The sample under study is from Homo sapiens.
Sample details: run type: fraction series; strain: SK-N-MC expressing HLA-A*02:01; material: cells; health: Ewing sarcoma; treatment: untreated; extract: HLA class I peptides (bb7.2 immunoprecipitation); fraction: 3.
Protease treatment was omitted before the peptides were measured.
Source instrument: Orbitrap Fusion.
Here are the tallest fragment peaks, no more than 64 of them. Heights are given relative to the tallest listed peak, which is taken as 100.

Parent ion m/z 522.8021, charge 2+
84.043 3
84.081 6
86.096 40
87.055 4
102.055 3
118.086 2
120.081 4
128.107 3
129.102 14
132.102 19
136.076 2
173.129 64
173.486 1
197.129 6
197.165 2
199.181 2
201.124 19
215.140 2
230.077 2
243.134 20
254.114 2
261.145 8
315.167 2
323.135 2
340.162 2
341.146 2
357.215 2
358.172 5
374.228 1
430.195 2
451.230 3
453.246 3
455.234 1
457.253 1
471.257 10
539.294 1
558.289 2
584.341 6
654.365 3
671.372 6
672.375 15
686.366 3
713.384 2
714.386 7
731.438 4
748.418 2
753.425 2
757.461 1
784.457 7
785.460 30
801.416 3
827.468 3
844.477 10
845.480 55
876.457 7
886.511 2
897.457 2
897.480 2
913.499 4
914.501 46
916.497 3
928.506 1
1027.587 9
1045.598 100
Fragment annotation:
mz,ion
132.102,y1 +L
261.145,y2 +E
374.228,y3 +I
844.477,y7
201.124,b2 +SI
315.167,b3 +N
430.195,b4 +D
558.289,b5 +K
671.372,b6 +I
784.457,b7 +I
913.499,b8 +E
457.253,b8 2+
243.134,y2-H2O
173.129,a2
357.215,internal-DKI
358.172,internal-NDK
471.257,internal-INDK
84.043,imm(E-H2O)
84.081,imm(K-NH3)
86.096,imm(L/I)
87.055,imm(N)
102.055,imm(E)
Top candidate: SINDKIIEL, 0.99
PTMs: none
Molecular formula: C46H81N11O16
Theoretical neutral mass: 1043.5863 Da
Matched intensity: 39%
Backbone bonds with an ion: 7 of 8
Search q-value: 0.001
Neutral mass: 1043.590 Da
Residues the ladder does not order: S1-I2